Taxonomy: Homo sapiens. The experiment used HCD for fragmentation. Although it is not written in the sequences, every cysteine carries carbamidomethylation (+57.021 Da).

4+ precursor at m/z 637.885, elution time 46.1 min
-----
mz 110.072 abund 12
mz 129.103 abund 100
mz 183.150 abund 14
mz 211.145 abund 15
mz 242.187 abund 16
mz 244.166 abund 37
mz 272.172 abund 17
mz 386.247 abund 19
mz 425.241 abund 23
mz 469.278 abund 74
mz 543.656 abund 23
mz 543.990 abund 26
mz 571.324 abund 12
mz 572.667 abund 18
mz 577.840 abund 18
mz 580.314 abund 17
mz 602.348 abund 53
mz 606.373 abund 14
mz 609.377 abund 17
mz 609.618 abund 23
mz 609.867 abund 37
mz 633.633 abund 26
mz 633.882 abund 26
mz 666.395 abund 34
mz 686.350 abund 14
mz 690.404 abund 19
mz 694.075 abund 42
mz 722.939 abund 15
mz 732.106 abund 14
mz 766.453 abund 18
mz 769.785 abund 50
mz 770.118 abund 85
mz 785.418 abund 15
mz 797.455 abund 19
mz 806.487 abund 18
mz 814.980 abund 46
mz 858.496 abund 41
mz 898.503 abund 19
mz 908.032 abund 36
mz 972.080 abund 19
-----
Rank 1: LKNLHKVSPSLKGFLDRLLVRD, near certain, 99%
Modified residues: none; Chemical formula: C116H198N34O30; Backbone bonds with an ion: 12 of 21; From protein: Serine/threonine-protein kinase PAK 4 (PAK4, O96013); Location: 535-556; Residues whose order the peaks leave open: N3-L4, G13-D16, R17-D22
Ion assignments: 770.118 is y20+++ isotope | 602.348 is y10++ | 769.785 is y20+++ | 814.980 is y14++ | 694.075 is y18+++ | 858.496 is y15++ | 609.867 is y21++++ isotope | 908.032 is y16++ | 666.395 is y11++ | 543.990 is y14+++ isotope | 633.633 is precursor-NH3++++ | 633.882 is precursor-NH3++++ isotope | 543.656 is y14+++ | 609.618 is y21++++ | 972.080 is y17++ | 386.247 is y6++ | 766.453 is y13++ | 572.667 is y15+++ | 609.377 is b11++ | 242.187 is b2+ | 722.939 is y12++ | 606.373 is b5+ | 110.072 is H immonium